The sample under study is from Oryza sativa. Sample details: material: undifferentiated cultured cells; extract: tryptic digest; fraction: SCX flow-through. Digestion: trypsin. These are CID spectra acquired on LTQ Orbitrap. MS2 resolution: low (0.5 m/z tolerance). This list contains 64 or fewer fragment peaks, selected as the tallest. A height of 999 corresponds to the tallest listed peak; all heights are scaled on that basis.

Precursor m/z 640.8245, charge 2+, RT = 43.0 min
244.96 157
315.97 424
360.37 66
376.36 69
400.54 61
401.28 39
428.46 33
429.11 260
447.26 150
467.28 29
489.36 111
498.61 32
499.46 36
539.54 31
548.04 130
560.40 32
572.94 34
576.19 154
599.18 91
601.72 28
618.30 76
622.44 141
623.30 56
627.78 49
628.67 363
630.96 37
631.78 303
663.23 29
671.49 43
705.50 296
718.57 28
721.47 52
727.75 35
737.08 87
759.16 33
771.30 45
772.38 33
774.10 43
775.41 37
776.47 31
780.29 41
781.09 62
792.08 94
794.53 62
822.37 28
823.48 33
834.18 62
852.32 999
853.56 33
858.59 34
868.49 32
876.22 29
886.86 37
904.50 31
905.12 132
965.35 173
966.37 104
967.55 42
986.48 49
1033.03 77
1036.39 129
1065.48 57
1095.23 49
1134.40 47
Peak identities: 244.96 -> b2, 315.97 -> b3, 429.11 -> b4, 489.36 -> y4, 576.19 -> b5, 618.30 -> y5, 631.78 -> parent-H2O^2+, 663.23 -> b6, 705.50 -> y6, 774.10 -> b7-H2O, 792.08 -> b7, 852.32 -> y7, 905.12 -> b8, 965.35 -> y8, 966.37 -> y8 isotope, 1036.39 -> y9, 1134.40 -> b10
Candidate peptides:
* DEAIFSEIQTK - confident
Modifications: none | Precursor mass error: +3.8 ppm | Cleavages seen: 8 of 10 | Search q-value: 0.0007